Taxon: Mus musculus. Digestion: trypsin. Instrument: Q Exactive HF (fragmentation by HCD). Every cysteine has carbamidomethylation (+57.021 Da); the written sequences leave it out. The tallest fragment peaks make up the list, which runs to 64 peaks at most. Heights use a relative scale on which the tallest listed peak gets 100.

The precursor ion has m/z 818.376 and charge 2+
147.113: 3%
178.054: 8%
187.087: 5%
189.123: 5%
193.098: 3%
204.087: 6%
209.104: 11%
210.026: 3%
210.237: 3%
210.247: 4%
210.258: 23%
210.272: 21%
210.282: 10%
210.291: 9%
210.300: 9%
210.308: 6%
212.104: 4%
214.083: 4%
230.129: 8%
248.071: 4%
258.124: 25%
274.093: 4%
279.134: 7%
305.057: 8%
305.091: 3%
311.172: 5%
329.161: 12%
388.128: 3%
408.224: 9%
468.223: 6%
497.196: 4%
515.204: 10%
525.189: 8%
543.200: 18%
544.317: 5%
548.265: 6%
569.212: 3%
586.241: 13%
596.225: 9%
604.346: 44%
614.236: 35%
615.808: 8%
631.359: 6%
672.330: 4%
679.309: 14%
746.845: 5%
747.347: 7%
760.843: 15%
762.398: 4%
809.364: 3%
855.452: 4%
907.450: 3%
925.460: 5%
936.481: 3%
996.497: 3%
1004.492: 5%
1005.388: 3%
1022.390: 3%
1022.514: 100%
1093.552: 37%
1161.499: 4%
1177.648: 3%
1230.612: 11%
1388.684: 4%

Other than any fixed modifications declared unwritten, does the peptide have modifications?
No.

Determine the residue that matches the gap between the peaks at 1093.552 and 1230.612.
The spacing of 137.060 matches histidine (H), whose residue mass is 137.059.

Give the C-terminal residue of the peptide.
Proline, P.

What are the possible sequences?
SCGTHAPYMRPVYP (confident, 99%)

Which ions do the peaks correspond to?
{"internal HA": 209.104, "b2": 248.071, "y2": 279.134, "b3": 305.091, "b4-H2O": 388.128, "a5": 515.204, "b5-H2O": 525.189, "b5": 543.200, "internal PYMR": 548.265, "a6": 586.241, "b6-H2O": 596.225, "b6": 614.236, "y10(2+)": 615.808, "y5": 631.359, "b12(2+)": 679.309, "b13(2+)": 760.843, "y6": 762.398, "p-H2O(2+)": 809.364, "y7": 925.460, "b9": 1005.388, "y8": 1022.514, "y9": 1093.552, "b10": 1161.499, "y10": 1230.612, "y12": 1388.684}